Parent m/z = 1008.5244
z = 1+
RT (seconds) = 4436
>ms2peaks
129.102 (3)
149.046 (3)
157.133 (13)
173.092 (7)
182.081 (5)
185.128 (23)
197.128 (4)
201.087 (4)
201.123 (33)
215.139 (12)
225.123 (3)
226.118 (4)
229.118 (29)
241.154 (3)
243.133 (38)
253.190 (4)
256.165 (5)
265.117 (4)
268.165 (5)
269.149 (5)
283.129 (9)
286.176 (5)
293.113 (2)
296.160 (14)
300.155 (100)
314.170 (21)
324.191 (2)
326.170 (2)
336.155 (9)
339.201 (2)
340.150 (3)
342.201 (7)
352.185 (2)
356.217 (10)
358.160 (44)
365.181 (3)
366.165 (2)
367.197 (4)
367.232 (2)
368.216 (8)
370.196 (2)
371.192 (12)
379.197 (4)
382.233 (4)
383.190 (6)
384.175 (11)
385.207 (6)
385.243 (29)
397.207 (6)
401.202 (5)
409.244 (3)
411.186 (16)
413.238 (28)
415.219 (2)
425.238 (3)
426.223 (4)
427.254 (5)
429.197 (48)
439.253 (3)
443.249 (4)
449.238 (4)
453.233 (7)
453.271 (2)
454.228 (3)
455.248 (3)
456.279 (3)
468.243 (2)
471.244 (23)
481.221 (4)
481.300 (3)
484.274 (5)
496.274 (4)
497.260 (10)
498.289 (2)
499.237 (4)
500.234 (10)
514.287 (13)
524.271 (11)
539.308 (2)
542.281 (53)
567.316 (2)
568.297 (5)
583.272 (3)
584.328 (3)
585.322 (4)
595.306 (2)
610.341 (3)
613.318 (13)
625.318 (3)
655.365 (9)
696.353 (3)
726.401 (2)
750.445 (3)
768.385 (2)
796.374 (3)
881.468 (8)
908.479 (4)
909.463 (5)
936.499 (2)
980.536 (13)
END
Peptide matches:
1) ALDIEIATY - 60%
2) ALDLEIATY - 35%
These differ only by I and L, which have the same mass.
Neutral mass: 1007.517 Da
Labelled peaks under the best match: a(2) = 157.133, y(1) = 182.081, b(2) = 185.128, y(2)-18 = 265.117, IAT-18 internal = 268.165, y(2) = 283.129, IAT internal = 286.176, EIA-18 internal = 296.160, b(3) = 300.155, EIA internal = 314.170, y(3)-18 = 336.155, DIE-18 internal = 340.150, LDI internal = 342.201, IEI internal = 356.217, DIE internal = 358.160, a(4) = 385.243, b(4) = 413.238, EIAT internal = 415.219, IEIA internal = 427.254, y(4)-18 = 449.238, LDIE internal = 471.244, a(5) = 514.287, b(5)-18 = 524.271, b(5) = 542.281, b(6) = 655.365, b(7) = 726.401

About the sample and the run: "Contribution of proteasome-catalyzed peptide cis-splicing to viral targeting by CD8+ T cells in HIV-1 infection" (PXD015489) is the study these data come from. Organism of origin: Homo sapiens. The sample: strain: C8166; material: T cell line cells; treatment: uninfected; extract: HLA class I-bound peptides (W6/32 immunoprecipitation). No protease was added before measurement. Mass spectrometer used: Orbitrap Fusion Lumos.